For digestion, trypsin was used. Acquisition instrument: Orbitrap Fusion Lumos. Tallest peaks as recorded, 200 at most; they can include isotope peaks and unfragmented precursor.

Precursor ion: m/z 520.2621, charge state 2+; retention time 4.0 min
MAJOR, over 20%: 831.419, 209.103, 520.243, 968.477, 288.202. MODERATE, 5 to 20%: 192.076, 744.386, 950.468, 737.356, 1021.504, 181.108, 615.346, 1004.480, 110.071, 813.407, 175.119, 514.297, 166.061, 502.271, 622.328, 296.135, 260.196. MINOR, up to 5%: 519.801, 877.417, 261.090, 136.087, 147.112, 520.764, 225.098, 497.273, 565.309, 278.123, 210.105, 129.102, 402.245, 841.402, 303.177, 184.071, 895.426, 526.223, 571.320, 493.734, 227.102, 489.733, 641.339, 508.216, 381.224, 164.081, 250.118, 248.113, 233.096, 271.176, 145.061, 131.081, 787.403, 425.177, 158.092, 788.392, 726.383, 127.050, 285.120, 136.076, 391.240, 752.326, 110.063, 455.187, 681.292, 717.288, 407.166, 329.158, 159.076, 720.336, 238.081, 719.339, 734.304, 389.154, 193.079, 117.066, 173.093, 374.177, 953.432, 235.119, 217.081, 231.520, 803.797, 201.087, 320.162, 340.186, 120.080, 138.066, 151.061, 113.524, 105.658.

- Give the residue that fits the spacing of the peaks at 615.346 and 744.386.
  Spacing 129.040 -> glutamate (E), residue mass 129.043.

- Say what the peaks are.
  y7+	831.419
b2+	209.103
y8+	968.477
y2+	288.202
y6+	744.386
y8-H2O+	950.468
a2+	181.108
y5+	615.346
H immonium	110.071
y7-H2O+	813.407
y1+	175.119
y4+	514.297
b3+	296.135
internal-HS	225.098
y4-NH3+	497.273
b3-H2O+	278.123
b2+ isotope	210.105
b5+	526.223
internal-PE	227.102
b5-H2O+	508.216
y2-NH3+	271.176
b4+	425.177
y1-NH3+	158.092
y6-H2O+	726.383
b7+	752.326
internal-HSET	455.187
b4-H2O+	407.166
b7-H2O+	734.304
internal-SE	217.081
internal-PEI	340.186

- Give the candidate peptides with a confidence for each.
  AHSETPEIR (99%)

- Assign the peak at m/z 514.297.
  The ion y4+ gives the peak at m/z 514.297; it corresponds to the last 4 residues (PEIR), charge 1+.

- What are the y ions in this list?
  y1, y2, y4, y5, y6, y7 and y8.